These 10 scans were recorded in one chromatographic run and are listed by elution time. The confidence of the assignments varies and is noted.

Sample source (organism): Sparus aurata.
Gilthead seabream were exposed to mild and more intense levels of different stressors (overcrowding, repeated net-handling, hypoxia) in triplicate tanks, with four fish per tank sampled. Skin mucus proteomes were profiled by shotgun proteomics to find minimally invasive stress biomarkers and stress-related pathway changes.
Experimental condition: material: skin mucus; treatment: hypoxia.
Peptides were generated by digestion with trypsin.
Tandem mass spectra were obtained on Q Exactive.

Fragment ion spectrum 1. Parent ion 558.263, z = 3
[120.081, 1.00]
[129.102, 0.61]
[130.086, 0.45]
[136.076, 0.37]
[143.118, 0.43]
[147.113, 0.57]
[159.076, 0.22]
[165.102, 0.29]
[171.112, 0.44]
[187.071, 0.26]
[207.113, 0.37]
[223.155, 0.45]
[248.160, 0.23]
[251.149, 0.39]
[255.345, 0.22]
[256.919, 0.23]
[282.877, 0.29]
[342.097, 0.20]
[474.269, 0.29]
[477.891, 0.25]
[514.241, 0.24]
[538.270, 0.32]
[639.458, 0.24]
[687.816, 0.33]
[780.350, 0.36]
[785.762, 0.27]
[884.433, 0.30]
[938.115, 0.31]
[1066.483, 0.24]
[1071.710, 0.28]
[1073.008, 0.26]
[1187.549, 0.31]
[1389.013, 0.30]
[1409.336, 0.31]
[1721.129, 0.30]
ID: LGEGEATMTKDEYTK
Assignment confidence: 0.90
Competing matches: none close
Modifications: none
Matched intensity: 34%
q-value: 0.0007
Ions assigned: y1 +K (147.113) | y2 +T (248.160) | y7 (884.433) | y10 +ATM (1187.549) | y14 2+ (780.350) | b2 +LG (171.112) | y1-H2O (129.102) | y1-NH3 (130.086) | a2 (143.118) | immonium Y (136.076)

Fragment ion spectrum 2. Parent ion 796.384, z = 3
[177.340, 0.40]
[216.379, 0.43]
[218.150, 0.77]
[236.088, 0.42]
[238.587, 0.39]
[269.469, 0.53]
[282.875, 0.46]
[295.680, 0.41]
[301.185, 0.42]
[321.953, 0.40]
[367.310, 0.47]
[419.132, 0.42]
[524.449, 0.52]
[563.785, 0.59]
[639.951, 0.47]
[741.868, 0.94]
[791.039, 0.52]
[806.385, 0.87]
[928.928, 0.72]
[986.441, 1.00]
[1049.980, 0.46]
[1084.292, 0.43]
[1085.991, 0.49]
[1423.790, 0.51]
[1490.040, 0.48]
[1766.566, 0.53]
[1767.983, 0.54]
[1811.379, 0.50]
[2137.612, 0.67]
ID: RQAQLERDELQDEMNNQAAK
Assignment confidence: 0.90
Competing matches: none close
Modifications: none
Matched intensity: 28%
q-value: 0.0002
Ions assigned: y2 +AK (218.150) | b9 2+ (563.785) | b12 2+ +LQD (741.868) | b13 2+ +E (806.385) | b15 2+ +MN (928.928) | b17 2+ +NQ (1049.980)

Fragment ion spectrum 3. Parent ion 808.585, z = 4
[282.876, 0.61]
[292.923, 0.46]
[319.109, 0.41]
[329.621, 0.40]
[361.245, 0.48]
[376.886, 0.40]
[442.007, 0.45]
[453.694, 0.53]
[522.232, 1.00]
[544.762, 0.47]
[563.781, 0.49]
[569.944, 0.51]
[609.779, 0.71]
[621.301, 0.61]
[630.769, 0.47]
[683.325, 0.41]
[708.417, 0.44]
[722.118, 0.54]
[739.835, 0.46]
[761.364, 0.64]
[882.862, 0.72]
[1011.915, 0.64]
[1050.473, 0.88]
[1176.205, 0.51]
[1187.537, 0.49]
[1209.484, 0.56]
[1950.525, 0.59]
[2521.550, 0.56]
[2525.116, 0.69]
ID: RGERFDPETEC(+57.02)QEEC(+57.02)VC(+57.02)GENGAVSC(+57.02)QK
Assignment confidence: 0.60
Competing matches: none close
Ions assigned: y4 (522.232) | y5 +V (621.301) | y11 (1209.484) | b6 (761.364) | b9 2+ +PET (544.762) | b16 2+ (1011.915)

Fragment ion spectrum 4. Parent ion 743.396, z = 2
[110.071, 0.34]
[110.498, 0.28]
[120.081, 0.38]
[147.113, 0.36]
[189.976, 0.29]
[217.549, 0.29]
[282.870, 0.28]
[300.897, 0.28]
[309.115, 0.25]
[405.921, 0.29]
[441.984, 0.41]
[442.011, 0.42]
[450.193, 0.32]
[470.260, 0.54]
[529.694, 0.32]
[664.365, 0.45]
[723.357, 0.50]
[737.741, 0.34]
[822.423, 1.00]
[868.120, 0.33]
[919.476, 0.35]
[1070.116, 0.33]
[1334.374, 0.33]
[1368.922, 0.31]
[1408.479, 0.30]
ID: HGPNGFIVPPPPEK
Assignment confidence: 0.90
Competing matches: none close
Modifications: none
Matched intensity: 42%
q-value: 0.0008
Ions assigned: y1 +K (147.113) | y4 +PPE (470.260) | y6 +PP (664.365) | b7 (723.357) | b8 +V (822.423) | b9 +P (919.476) | immonium H (110.071) | immonium F (120.081)

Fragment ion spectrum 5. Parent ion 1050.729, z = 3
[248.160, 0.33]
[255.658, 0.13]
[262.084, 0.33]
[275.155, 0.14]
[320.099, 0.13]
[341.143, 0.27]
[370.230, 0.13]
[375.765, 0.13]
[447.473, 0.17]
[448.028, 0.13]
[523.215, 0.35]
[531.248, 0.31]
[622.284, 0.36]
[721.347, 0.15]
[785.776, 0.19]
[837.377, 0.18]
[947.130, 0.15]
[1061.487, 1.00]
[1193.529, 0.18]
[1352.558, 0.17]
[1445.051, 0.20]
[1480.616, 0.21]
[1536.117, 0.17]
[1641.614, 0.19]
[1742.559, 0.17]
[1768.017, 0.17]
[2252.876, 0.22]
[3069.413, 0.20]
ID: TC(+57.02)SC(+57.02)DENEWRC(+57.02)GDGAC(+57.02)MPQDVVC(+57.02)DTK
Assignment confidence: 0.90
Competing matches: none close
Modifications: carbamidomethylation on C2, carbamidomethylation on C4, carbamidomethylation on C11, carbamidomethylation on C16 and carbamidomethylation on C23
Matched intensity: 57%
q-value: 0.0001
Ions assigned: y2 +TK (248.160) | y4 +C(+57.02)D (523.215) | y5 +V (622.284) | y6 +V (721.347) | y9 +PQD (1061.487) | y9 2+ (531.248) | y11 +C(+57.02)M (1352.558) | y13 +GA (1480.616) | y24 2+ (1445.051) | b2 +TC(+57.02) (262.084) | int PQD (341.143)

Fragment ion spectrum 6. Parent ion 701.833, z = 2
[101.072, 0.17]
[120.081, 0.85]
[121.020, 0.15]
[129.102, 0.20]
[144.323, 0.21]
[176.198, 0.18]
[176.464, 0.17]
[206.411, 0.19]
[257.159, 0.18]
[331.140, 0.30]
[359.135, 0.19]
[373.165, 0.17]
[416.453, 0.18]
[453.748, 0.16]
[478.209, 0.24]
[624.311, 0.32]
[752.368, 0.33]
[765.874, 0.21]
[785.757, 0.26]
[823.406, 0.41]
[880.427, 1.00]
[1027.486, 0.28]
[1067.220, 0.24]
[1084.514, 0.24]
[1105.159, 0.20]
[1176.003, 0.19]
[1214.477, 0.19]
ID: FGNGFGAQAFGSSR
Assignment confidence: 0.90
Competing matches: none close
Modifications: none
Matched intensity: 51%
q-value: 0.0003
Ions assigned: y6 (624.311) | y7 +Q (752.368) | y8 +A (823.406) | y9 +G (880.427) | y10 +F (1027.486) | y11 +G (1084.514) | b4-NH3 (359.135) | immonium Q (101.072) | immonium F (120.081)

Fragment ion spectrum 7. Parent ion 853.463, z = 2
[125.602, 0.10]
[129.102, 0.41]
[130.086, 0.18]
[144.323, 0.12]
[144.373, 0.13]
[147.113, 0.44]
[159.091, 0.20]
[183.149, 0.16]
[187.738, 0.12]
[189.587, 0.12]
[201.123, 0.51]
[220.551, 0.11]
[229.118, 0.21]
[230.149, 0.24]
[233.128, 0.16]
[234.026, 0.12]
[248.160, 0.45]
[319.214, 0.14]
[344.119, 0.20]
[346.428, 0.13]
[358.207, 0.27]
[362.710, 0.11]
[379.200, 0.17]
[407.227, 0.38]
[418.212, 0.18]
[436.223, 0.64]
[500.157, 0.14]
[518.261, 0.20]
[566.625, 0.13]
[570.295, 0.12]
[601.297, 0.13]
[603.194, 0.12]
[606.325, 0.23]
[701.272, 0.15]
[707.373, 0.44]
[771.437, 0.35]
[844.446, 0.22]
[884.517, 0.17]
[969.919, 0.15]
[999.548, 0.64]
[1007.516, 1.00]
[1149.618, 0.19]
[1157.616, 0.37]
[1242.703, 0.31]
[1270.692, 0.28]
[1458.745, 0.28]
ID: ADRTLTLIDTGIGMTK
Assignment confidence: 0.99
Competing matches: none close
Modifications: none
Matched intensity: 59%
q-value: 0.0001
Ions assigned: y1 +K (147.113) | y2 +T (248.160) | y3 +M (379.200) | y4 +G (436.223) | y6 +GI (606.325) | y7 +T (707.373) | y11 (1149.618) | b7 (771.437) | b8 +I (884.517) | b9 +D (999.548) | b11 +TG (1157.616) | b12 +I (1270.692) | b14 +GM (1458.745) | y1-H2O (129.102) | y1-NH3 (130.086) | y2-H2O (230.149) | y4-H2O (418.212) | a12 (1242.703) | p-H2O 2+ (844.446) | int ID-CO (201.123) | int ID (229.118)

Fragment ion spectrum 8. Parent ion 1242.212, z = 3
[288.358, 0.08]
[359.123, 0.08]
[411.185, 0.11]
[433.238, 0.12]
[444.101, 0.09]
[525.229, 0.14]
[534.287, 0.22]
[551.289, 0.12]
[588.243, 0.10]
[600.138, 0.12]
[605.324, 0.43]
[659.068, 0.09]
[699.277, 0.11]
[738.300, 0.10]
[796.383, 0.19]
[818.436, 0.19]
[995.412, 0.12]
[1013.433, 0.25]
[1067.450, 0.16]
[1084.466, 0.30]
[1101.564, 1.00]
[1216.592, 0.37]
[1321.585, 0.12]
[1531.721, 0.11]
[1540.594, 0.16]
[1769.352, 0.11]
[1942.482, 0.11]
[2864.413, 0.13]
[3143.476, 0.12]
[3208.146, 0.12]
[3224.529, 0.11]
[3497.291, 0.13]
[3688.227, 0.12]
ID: AGC(+57.02)PPSENSIAPDNGPAADGADEDTVDPWNVATTNAK
Assignment confidence: 0.90
Competing matches: none close
Modifications: carbamidomethylation on C3
Matched intensity: 64%
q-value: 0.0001
Ions assigned: y4 (433.238) | y5 +T (534.287) | y6 +A (605.324) | y8 +NV (818.436) | y10 +PW (1101.564) | y10 2+ (551.289) | y11 +D (1216.592) | y14 +DTV (1531.721) | b7 (699.277) | b10 +NSI (1013.433) | b11 +A (1084.466) | b10-H2O (995.412) | b11-NH3 (1067.450) | int PPSE (411.185) | int PPSEN (525.229)

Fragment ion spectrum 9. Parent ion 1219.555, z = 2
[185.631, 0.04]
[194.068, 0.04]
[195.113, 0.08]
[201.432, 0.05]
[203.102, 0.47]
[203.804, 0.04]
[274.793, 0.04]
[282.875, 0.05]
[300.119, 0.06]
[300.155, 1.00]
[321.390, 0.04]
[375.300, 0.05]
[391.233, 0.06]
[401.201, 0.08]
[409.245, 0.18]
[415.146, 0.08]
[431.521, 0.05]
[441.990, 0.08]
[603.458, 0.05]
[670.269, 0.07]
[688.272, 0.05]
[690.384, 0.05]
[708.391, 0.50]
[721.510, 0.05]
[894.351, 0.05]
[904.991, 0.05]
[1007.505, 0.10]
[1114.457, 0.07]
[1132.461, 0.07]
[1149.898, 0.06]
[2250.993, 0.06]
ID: DSLEPSDDTATPSDEGLPPLTPPS
Assignment confidence: 0.60
Competing matches: none close
Ions assigned: y2 +PS (203.102) | y3 +P (300.155) | y4 +T (401.201) | y7 +PPL (708.391) | b11 (1132.461) | y7-H2O (690.384) | b11-H2O (1114.457) | int PP (195.113) | int PSD (300.119) | int PPLT (409.245) | int PSDD (415.146)

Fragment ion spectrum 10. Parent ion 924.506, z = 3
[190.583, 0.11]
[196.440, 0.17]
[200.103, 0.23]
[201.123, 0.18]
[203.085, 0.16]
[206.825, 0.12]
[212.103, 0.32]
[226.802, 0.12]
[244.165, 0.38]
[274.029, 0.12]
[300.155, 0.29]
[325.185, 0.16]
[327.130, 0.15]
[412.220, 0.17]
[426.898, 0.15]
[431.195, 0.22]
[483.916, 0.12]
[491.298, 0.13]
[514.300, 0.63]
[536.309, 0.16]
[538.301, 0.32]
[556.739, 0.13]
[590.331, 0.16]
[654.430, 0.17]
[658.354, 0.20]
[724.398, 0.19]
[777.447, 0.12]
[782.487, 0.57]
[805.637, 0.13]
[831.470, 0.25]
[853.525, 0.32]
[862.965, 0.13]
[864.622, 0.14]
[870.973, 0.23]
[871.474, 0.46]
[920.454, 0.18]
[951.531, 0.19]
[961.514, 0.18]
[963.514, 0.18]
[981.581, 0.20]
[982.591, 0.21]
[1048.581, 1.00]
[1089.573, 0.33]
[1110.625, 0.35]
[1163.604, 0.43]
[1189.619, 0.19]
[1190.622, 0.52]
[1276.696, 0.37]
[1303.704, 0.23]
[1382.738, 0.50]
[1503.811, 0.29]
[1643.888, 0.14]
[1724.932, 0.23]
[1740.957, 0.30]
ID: TGLRLLQAQESAGGILDPNLSVFFPK
Assignment confidence: 0.99
Competing matches: none close
Modifications: none
Matched intensity: 54%
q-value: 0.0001
Ions assigned: y2 +PK (244.165) | y4 +FF (538.301) | y6 +SV (724.398) | y8 +NL (951.531) | y9 +P (1048.581) | y10 +D (1163.604) | y11 +L (1276.696) | y14 +GGI (1503.811) | b6 (654.430) | b7 +Q (782.487) | b8 +A (853.525) | b9 +Q (981.581) | b9 2+ (491.298) | b10 +E (1110.625) | b14 (1382.738) | y16-H2O (1643.888) | b11-H2O 2+ (590.331) | int QA (200.103) | int LS (201.123) | int PN (212.103) | int PNL (325.185) | int DPN (327.130) | int PNLS (412.220) | int PNLSVF (658.354) | b9 13C (982.591)